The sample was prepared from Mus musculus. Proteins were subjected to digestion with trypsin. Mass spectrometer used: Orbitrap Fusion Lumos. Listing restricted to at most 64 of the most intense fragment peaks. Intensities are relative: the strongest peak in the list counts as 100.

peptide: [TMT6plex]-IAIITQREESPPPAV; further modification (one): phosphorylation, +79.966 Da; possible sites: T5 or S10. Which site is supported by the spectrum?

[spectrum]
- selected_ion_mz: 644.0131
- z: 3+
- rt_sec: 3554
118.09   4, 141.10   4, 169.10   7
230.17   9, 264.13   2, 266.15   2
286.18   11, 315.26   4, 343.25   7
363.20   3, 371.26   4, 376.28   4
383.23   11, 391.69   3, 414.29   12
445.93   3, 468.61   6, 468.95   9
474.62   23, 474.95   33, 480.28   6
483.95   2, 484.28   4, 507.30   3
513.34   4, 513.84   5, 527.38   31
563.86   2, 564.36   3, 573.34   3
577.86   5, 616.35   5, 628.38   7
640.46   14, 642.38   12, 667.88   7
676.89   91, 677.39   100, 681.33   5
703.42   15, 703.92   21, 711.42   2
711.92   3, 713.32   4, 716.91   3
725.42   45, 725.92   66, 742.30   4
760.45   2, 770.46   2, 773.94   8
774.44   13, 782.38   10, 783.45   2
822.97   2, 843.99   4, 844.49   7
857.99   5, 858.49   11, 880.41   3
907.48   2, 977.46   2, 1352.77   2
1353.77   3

The modification must be on S10, not on T5, to fit b7²⁺ at 513.34, b8²⁺ at 577.86 and b9²⁺ at 642.38. Modification site S10, peptide [TMT6plex]-IAIITQREES[Phospho]PPPAV.

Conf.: 99%
Assignments:
118.09	y1
286.18	y3
383.23	y4
480.28	y5
343.25	b1
414.29	b2
527.38	b3
640.46	b4
513.34	b7²⁺
577.86	b8²⁺
642.38	b9²⁺
1352.77	b10-H3PO4
676.89	b10-H3PO4²⁺
725.42	b11-H3PO4²⁺
773.94	b12-H3PO4²⁺
857.99	b14-H3PO4²⁺
315.26	a1
266.15	internal PPA
363.20	internal PPPA
230.17	cleaved tag
513.84	b7²⁺ iso1
677.39	b10-H3PO4²⁺ iso1
725.92	b11-H3PO4²⁺ iso1
774.44	b12-H3PO4²⁺ iso1
1353.77	b10-H3PO4 iso1